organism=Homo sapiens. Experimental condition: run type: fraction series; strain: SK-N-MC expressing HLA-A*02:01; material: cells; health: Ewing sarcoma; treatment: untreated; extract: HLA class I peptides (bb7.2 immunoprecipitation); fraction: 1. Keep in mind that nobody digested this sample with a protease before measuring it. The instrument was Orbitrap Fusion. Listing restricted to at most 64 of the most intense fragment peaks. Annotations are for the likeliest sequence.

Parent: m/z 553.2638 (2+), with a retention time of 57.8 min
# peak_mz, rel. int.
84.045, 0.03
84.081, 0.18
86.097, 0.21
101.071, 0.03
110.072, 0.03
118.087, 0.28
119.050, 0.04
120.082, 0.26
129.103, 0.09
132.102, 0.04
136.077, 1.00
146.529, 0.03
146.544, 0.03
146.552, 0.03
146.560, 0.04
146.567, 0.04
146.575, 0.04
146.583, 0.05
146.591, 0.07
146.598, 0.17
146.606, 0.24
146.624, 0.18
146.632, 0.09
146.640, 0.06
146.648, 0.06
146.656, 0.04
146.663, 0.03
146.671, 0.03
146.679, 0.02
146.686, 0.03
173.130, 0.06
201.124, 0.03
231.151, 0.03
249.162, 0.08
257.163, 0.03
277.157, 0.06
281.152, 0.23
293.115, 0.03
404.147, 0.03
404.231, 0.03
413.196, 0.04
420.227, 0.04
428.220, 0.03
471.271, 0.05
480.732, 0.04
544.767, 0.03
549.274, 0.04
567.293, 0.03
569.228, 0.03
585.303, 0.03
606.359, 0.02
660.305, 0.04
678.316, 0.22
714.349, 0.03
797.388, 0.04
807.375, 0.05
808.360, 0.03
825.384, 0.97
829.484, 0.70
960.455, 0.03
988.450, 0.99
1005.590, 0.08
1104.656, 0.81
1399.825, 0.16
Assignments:
ion	m/z
immonium Y	136.077
b7	988.450
b6	825.384
y1	118.087
immonium F	120.082
y2	281.152
b5	678.316
immonium K-17	84.081
b6-18	807.375
b4	549.274
a6	797.388
b3	420.227
b5-18	660.305
b6^2	413.196
b6-17	808.360
immonium E-18	84.045
a7	960.455
internal YE	293.115
immonium Q	101.071
y3	428.220
internal YEEF	569.228
b2	257.163
Matches:
  KQYEEFYV (99%)
Mods: none
Molecular formula: C53H72N10O16
Calculated mass: 1104.5128 Da
Error: +0.2 ppm
Source protein: DNA replication licensing factor MCM3 (MCM3, P25205)
Location: 93-100
Species: Homo sapiens
Measured neutral mass: 1104.513 Da
Order not fixed by the main ion series: K1-Q2